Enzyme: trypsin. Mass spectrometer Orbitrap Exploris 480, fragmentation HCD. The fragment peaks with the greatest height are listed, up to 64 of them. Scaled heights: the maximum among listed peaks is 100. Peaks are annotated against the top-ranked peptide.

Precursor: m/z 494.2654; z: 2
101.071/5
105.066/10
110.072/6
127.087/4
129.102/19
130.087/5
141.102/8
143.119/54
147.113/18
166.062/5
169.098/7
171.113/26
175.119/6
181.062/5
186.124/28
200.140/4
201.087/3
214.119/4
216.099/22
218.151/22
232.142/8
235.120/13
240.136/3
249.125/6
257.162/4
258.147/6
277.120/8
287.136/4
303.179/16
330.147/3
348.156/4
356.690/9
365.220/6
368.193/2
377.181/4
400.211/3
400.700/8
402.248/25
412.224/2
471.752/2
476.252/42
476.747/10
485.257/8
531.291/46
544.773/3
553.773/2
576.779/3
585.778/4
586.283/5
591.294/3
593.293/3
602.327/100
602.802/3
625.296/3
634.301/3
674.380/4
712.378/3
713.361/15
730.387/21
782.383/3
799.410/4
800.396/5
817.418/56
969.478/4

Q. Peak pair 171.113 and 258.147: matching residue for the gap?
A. Taking the difference yields 87.034, in agreement with serine (S), residue mass 87.032.

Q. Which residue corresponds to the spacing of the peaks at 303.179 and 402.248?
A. Spacing 99.069 -> valine (V), residue mass 99.068.

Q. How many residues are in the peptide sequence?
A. The peptide is 10 residues long.

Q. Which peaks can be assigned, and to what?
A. 175.119 [y1 +R]; 232.142 [y2 +G]; 303.179 [y3 +A]; 402.248 [y4 +V]; 531.291 [y5 +E]; 602.327 [y6 +A]; 730.387 [y7 +Q]; 817.418 [y8 +S]; 171.113 [b2 +GL]; 258.147 [b3 +S]; 586.283 [b6 +QAE]; 712.378 [y7-H2O]; 713.361 [y7-NH3]; 356.690 [y7-H2O++]; 799.410 [y8-H2O]; 800.396 [y8-NH3]; 400.211 [y8-H2O++]; 400.700 [y8-NH3++]; 240.136 [b3-H2O]; 368.193 [b4-H2O]; 143.119 [a2]; 485.257 [parent-H2O++]; 201.087 [internal AE]; 216.099 [internal SQ]; 287.136 [internal SQA]; 101.071 [Imm-Q]

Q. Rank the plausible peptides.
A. GLSQAEVAGR (99%)

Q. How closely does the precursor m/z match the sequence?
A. Compared with the calculated m/z (494.2645), the error amounts to +1.8 ppm.

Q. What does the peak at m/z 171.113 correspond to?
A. That's b2 at m/z 171.113, in other words the first 2 residues (GL), charge 1+.

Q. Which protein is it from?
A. HTH cro/C1-type domain-containing protein (SAMN02745219_02726, A0A1M6JXE9, Desulfofundulus thermosubterraneus), residues 35 to 44.

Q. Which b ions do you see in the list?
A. b2, b3 and b6.